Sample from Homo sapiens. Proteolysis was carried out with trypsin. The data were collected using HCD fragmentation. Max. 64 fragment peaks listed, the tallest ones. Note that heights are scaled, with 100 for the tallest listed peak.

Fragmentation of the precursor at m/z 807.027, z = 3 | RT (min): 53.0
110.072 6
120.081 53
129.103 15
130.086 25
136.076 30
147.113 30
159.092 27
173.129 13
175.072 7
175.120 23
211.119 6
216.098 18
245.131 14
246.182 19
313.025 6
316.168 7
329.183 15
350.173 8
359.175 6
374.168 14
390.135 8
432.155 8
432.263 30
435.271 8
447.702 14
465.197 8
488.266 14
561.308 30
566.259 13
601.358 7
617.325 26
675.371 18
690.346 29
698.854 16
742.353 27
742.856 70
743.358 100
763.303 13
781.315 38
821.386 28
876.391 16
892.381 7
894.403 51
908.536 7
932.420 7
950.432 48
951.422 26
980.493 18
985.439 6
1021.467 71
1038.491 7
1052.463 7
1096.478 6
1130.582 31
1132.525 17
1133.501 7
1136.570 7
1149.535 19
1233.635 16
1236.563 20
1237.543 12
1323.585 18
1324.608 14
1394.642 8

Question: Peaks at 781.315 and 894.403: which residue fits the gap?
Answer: The gap equals 113.088 and corresponds to leucine or isoleucine (L/I), which has a residue mass of 113.084.

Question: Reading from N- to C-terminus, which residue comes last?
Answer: K (lysine).

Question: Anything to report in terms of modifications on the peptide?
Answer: No, nothing to report.

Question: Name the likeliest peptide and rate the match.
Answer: MGQDSYVLMASSQAEMEEWVK
Conf.: 99%

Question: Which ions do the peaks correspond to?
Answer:
129.10,y1-H2O
130.09,y1-NH3
136.08,Y immonium
147.11,y1
159.09,W immonium
175.07,internal SS
216.10,internal SQ
245.13,internal LM
246.18,y2
316.17,internal LMA
350.17,internal SYV
374.17,internal ASSQ
390.14,internal EME
432.16,b4
432.26,y3
465.20,internal DSYV
561.31,y4
566.26,y9-H2O^2
690.35,y5
763.30,b7-H2O
781.32,b7
821.39,y6
876.39,b8-H2O
894.40,b8
932.42,y7-H2O
950.43,y7
1021.47,y8
1096.48,b10
1149.54,y9
1236.56,y10
1323.59,y11
1394.64,y12

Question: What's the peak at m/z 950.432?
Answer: The ion y7 accounts for m/z 950.432: the last 7 residues (EMEEWVK), charge 1+.